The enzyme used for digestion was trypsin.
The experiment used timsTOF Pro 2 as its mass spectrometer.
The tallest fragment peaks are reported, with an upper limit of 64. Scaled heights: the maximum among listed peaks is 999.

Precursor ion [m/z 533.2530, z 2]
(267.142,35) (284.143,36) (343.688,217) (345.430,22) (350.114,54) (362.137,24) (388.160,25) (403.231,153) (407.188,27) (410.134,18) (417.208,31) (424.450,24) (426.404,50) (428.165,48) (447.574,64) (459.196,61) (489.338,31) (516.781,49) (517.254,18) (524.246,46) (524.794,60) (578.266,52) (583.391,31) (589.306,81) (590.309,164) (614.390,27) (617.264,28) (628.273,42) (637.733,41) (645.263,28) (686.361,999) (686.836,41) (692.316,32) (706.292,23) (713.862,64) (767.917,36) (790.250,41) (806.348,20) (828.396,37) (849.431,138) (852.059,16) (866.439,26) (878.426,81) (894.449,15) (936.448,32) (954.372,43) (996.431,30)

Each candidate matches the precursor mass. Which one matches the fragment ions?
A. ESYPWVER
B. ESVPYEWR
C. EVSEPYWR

A, ESYPWVER.

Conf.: 99%
Ions assigned: 343.688 y5++ | 362.137 b3-H2O+ | 403.231 y3+ | 459.196 b4-H2O+ | 524.246 p-H2O++ | 589.306 y4+ | 645.263 b5-H2O+ | 686.361 y5+ | 849.431 y6+ | 936.448 y7+